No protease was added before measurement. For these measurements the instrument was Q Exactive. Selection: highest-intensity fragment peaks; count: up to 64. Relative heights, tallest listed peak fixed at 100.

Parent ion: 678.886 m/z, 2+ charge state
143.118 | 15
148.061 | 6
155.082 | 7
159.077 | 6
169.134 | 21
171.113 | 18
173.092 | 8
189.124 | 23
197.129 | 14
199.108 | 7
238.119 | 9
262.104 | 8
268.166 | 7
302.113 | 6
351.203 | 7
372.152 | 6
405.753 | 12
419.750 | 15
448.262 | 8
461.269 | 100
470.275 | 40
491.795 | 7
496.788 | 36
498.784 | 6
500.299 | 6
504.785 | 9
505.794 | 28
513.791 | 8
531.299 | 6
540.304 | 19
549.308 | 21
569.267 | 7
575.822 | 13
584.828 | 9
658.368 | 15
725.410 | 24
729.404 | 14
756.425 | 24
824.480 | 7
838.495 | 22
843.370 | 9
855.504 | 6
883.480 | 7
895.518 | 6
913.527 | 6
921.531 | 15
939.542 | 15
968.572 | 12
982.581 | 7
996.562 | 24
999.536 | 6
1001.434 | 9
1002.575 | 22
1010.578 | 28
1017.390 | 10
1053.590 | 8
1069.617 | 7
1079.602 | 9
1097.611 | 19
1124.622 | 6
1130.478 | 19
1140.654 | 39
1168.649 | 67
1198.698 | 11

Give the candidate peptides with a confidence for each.
1. ASPVFRAPGLTAVA: 99%

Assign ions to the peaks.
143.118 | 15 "?"
148.061 | 6 "?"
155.082 | 7 "?"
159.077 | 6 "b2"
169.134 | 21 "?"
171.113 | 18 "y2-H2O"
173.092 | 8 "?"
189.124 | 23 "y2"
197.129 | 14 "?"
199.108 | 7 "?"
238.119 | 9 "b3-H2O"
262.104 | 8 "?"
268.166 | 7 "PGL internal"
302.113 | 6 "?"
351.203 | 7 "?"
372.152 | 6 "?"
405.753 | 12 "?"
419.750 | 15 "?"
448.262 | 8 "?"
461.269 | 100 "?"
470.275 | 40 "?"
491.795 | 7 "?"
496.788 | 36 "?"
498.784 | 6 "b10++"
500.299 | 6 "PVFR internal"
504.785 | 9 "?"
505.794 | 28 "?"
513.791 | 8 "?"
531.299 | 6 "?"
540.304 | 19 "b11-H2O++"
549.308 | 21 "b11++"
569.267 | 7 "?"
575.822 | 13 "b12-H2O++"
584.828 | 9 "b12++"
658.368 | 15 "b6"
725.410 | 24 "?"
729.404 | 14 "b7"
756.425 | 24 "?"
824.480 | 7 "?"
838.495 | 22 "?"
843.370 | 9 "?"
855.504 | 6 "y9"
883.480 | 7 "b9"
895.518 | 6 "?"
913.527 | 6 "?"
921.531 | 15 "?"
939.542 | 15 "?"
968.572 | 12 "a10"
982.581 | 7 "?"
996.562 | 24 "b10"
999.536 | 6 "?"
1001.434 | 9 "?"
1002.575 | 22 "y10"
1010.578 | 28 "?"
1017.390 | 10 "?"
1053.590 | 8 "?"
1069.617 | 7 "a11"
1079.602 | 9 "b11-H2O"
1097.611 | 19 "b11"
1124.622 | 6 "?"
1130.478 | 19 "?"
1140.654 | 39 "a12"
1168.649 | 67 "b12"
1198.698 | 11 "y12"

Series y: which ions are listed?
y2, y9, y10 and y12.

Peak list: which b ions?
b2, b6, b7, b9, b10, b11 and b12.

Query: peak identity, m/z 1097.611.
m/z 1097.611 = b11; the first 11 residues (ASPVFRAPGLT), charge 1+.

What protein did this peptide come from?
Plexin-D1 (Plxnd1, Q3UH93, Mus musculus), residues 464 to 477.